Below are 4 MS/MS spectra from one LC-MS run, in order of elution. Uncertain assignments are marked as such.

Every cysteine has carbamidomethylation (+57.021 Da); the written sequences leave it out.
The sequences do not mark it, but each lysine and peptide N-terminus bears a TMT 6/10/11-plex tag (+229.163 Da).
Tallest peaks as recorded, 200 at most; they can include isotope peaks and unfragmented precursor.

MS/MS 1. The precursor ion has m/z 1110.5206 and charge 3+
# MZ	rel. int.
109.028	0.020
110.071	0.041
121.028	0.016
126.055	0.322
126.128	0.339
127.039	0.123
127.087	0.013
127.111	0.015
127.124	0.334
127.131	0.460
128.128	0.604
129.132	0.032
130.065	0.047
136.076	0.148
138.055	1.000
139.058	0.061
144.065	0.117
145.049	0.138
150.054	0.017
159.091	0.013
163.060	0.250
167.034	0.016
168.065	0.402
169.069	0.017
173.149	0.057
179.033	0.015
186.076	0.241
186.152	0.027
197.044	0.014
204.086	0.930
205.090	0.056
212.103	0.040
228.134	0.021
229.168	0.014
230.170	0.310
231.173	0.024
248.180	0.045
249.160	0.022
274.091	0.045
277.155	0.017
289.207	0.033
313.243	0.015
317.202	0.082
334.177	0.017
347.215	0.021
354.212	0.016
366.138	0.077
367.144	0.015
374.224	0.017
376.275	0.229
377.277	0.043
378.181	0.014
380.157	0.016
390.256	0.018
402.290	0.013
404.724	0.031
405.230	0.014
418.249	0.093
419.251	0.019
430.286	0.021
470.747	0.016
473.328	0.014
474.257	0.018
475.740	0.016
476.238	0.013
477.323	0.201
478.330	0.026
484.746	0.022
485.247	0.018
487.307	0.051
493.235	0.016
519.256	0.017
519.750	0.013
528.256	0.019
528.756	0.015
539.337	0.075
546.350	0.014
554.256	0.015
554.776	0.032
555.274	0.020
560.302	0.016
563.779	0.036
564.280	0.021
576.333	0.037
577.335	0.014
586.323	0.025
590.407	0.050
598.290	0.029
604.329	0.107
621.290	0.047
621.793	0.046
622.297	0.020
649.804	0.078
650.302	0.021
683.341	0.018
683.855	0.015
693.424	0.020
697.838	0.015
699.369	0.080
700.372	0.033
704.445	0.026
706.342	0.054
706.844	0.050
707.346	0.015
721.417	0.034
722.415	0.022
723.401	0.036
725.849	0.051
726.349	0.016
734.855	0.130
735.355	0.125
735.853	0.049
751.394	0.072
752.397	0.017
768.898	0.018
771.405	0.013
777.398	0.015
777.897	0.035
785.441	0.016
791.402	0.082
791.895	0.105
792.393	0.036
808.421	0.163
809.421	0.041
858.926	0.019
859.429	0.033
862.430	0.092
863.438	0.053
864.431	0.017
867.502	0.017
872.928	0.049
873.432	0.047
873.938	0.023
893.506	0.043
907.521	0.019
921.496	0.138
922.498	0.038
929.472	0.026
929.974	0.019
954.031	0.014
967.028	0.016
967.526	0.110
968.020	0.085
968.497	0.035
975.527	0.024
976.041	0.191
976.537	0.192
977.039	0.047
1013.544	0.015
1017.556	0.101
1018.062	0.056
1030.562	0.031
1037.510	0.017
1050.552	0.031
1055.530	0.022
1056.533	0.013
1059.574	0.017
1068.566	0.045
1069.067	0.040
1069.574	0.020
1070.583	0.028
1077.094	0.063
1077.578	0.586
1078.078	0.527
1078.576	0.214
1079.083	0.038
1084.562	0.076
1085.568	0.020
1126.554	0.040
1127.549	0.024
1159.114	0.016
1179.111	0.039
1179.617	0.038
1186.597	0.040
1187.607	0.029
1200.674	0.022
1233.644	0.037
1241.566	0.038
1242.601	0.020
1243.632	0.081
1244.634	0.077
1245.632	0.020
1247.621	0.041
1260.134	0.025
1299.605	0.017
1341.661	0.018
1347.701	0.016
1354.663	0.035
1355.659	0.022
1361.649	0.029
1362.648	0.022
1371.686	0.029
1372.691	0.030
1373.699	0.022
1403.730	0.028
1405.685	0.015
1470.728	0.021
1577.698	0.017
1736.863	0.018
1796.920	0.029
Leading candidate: STWFGIYYN[+1378.4757]ITK
Certainty: probable, 90%
Precursor mass error: -0.4 ppm
Fragment ions: tag reporter (126.128), tag reporter (127.124), tag reporter (127.131), tag reporter (128.128), tag reporter (129.132), imm Y (136.076), ox HexNAc fragment (138.055), ox HexNAc fragment+i (139.058), ox HexNAc fragment (144.065), ox HexNAc-2H2O (168.065), ox HexNAc-2H2O+i (169.069), ox HexNAc-H2O (186.076), ox HexNAc (204.086), ox HexNAc+i (205.090), internal NI (228.134), intact tag (230.170), intact tag+i (231.173), internal IY-28 (249.160), internal IY (277.155), a1 (289.207), b1 (317.202), internal GIY (334.177), ox HexHexNAc (366.138), ox HexHexNAc+i (367.144), y1 (376.275), y1+i (377.277), a2 (390.256), b2 (418.249), b2+i (419.251), y2 (477.323), y2+i (478.330), internal IYYN (554.256), a3 (576.333), a3+i (577.335), b3-18 (586.323), y3 (590.407), b3 (604.329), y4 (704.445), a4 (723.401), b4 (751.394), b4+i (752.397), b5 (808.421), b5+i (809.421), a6 (893.506), b6 (921.496), b6+i (922.498), Y0(2+) (976.041), Y0(2+)+i (976.537), Y0(2+)+2i (977.039), y6 (1030.562), Y1(2+) (1077.578), Y1(2+)+i (1078.078), Y1(2+)+2i (1078.576), Y1(2+)+3i (1079.083), b7 (1084.562), b7+i (1085.568), Y2(2+) (1179.111), Y2(2+)+i (1179.617), y8 (1200.674), b8 (1247.621), Y3(2+) (1260.134), b9 (1361.649), b9+i (1362.648)

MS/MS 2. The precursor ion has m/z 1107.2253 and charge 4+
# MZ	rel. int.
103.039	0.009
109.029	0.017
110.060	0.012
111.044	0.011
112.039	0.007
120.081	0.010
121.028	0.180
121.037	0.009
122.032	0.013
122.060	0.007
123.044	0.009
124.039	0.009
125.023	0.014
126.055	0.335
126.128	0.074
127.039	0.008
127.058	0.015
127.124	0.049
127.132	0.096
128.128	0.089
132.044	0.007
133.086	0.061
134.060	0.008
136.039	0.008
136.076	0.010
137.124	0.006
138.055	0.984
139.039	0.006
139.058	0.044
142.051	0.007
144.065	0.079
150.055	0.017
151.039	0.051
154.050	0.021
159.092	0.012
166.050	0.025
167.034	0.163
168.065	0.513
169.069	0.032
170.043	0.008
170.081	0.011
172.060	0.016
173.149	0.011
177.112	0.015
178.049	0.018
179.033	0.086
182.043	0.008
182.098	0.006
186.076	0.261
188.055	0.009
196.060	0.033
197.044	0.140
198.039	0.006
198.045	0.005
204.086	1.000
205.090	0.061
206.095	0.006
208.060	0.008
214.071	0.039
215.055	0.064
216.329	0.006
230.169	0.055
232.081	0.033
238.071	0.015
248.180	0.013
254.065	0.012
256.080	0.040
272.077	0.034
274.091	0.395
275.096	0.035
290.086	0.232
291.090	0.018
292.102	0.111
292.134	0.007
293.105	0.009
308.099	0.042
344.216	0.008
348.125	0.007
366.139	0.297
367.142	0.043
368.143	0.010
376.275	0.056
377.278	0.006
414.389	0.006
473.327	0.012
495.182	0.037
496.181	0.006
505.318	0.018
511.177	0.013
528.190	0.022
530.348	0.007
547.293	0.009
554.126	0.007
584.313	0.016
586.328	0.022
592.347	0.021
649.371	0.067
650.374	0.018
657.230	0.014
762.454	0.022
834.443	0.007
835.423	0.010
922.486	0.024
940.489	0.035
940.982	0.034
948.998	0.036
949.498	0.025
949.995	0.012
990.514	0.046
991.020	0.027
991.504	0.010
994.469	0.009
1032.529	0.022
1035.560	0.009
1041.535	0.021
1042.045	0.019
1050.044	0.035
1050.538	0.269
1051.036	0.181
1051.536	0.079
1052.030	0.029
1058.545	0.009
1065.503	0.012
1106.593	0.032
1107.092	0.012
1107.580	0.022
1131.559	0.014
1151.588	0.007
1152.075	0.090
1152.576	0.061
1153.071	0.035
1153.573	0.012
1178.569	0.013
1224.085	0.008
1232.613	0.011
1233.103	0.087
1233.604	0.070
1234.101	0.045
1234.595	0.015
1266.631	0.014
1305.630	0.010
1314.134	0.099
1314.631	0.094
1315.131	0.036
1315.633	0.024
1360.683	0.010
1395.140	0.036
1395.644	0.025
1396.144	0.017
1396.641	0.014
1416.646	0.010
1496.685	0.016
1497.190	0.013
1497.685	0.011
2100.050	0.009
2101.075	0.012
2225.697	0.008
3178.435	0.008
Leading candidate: N[+2527.8577]SSLCALCIGSEK picked at isotope +1
Certainty: probable, 90%
Fragment ions: tag reporter (126.128), tag reporter (127.124), tag reporter (127.132), tag reporter (128.128), ox HexNAc fragment (138.055), ox HexNAc fragment+i (139.058), ox HexNAc fragment (144.065), ox HexNAc-2H2O (168.065), ox HexNAc-2H2O+i (169.069), ox HexNAc-H2O (186.076), ox HexNAc (204.086), ox HexNAc+i (205.090), ox HexNAc+2i (206.095), intact tag (230.169), ox NeuAc-H2O (274.091), ox NeuAc-H2O+i (275.096), ox NeuGc-H2O (290.086), ox NeuGc-H2O+i (291.090), ox NeuAc (292.102), ox NeuAc+i (293.105), ox NeuGc (308.099), ox HexHexNAc (366.139), ox HexHexNAc+i (367.142), ox HexHexNAc+2i (368.143), y1 (376.275), y1+i (377.278), y2 (505.318), ox Hex2HexNAc (528.190), y3 (592.347), y4 (649.371), y4+i (650.374), ox HexHexNAcNeuAc (657.230), y5 (762.454), y6 (922.486), Y0(2+) (948.998), Y0(2+)+i (949.498), Y0(2+)+2i (949.995), Y1(2+) (1050.538), Y1(2+)+i (1051.036), Y1(2+)+2i (1051.536), Y1(2+)+3i (1052.030), Y2(2+) (1152.075), Y2(2+)+i (1152.576), Y2(2+)+2i (1153.071), Y2(2+)+3i (1153.573), Y3(2+) (1233.103), Y3(2+)+i (1233.604), Y3(2+)+2i (1234.101), Y3(2+)+3i (1234.595), y9 (1266.631), Y4(2+) (1314.134), Y4(2+)+i (1314.631), Y4(2+)+2i (1315.131), Y4(2+)+3i (1315.633)

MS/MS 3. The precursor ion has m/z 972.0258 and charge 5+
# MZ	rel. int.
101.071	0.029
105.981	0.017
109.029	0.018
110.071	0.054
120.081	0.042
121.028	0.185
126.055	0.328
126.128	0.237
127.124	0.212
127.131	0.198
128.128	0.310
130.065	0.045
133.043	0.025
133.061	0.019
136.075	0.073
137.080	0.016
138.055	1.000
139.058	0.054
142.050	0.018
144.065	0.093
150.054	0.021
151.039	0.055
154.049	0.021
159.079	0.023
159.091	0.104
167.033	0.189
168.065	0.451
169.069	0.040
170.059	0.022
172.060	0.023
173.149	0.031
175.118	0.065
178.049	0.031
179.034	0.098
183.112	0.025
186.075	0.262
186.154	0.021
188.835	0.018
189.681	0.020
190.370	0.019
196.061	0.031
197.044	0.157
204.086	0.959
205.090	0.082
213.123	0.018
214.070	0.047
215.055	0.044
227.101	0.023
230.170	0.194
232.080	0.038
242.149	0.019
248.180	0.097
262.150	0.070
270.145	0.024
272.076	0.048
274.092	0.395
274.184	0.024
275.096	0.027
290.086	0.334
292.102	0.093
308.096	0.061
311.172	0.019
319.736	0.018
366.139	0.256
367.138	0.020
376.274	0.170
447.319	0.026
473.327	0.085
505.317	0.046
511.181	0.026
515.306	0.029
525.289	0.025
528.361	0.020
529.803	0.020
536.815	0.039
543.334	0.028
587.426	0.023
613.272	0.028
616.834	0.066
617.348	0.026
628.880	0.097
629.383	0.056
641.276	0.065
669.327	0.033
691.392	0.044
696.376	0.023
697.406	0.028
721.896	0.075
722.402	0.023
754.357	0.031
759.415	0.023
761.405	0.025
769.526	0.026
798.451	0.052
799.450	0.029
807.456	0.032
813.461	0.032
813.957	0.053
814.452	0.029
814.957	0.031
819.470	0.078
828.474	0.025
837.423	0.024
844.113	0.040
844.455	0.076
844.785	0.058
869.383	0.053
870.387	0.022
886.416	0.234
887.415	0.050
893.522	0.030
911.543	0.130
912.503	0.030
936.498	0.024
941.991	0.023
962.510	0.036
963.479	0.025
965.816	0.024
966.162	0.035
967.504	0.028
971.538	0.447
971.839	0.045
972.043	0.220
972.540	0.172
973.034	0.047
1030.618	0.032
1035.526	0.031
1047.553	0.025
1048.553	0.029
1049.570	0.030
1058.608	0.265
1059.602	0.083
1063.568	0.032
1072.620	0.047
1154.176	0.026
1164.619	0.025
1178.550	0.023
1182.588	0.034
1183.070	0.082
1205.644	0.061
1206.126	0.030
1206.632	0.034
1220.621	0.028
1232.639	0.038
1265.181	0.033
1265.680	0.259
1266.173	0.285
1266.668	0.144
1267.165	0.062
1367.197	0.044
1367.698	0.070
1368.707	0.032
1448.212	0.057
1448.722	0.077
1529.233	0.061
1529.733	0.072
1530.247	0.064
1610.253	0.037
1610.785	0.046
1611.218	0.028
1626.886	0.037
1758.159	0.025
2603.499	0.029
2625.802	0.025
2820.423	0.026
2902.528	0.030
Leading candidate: not identified

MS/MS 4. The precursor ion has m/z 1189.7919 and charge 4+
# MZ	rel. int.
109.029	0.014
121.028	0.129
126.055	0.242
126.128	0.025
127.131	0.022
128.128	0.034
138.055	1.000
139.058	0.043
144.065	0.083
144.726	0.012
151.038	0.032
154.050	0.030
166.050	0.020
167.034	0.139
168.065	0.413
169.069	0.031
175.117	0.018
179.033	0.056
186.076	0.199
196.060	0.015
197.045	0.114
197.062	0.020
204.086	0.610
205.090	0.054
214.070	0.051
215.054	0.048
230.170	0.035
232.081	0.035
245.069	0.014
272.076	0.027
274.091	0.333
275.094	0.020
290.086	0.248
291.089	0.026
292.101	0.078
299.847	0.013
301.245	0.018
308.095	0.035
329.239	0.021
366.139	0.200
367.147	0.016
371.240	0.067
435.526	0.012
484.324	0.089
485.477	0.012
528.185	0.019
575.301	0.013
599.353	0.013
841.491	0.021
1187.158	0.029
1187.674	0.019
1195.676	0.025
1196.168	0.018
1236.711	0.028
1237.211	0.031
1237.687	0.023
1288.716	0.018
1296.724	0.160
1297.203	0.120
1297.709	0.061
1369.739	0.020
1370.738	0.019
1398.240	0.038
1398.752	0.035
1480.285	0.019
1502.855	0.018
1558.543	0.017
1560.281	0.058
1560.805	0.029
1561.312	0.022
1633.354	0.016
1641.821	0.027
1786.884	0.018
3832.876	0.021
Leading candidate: VTNETLTLTFTVLQDIPVR with an N-glycan of about 2367 Da, composition not settled
Certainty: probable, 90%
Fragment ions: tag reporter (126.128), tag reporter (127.131), tag reporter (128.128), ox HexNAc fragment (138.055), ox HexNAc fragment+i (139.058), ox HexNAc fragment (144.065), ox HexNAc-2H2O (168.065), ox HexNAc-2H2O+i (169.069), y1 (175.117), ox HexNAc-H2O (186.076), ox HexNAc (204.086), ox HexNAc+i (205.090), intact tag (230.170), ox NeuAc-H2O (274.091), ox NeuAc-H2O+i (275.094), ox NeuAc (292.101), a1 (301.245), b1 (329.239), ox HexHexNAc (366.139), y3 (371.240), y4 (484.324), ox Hex2HexNAc (528.185), y5 (599.353), y10 (1187.674), y11 (1288.716), Y1(2+) (1296.724), Y2(2+) (1398.240), Y2(2+)+i (1398.752), y13 (1502.855)

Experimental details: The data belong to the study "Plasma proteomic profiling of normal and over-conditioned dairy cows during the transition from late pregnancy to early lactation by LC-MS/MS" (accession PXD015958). Species sampled: Bos taurus. The study asks how the plasma proteome of dairy cows changes during the transition from late pregnancy to early lactation, and whether it differs between over-conditioned (high body condition score) and normal cows. Plasma from 5 cows per group at days -49, +7 and +21 relative to calving was measured by TMT 10plex quantitative proteomics, with a pooled internal standard in each plex. The sample: strain: Holstein; material: blood plasma. Proteolysis: trypsin. Mass spectrometer used: Q Exactive Plus.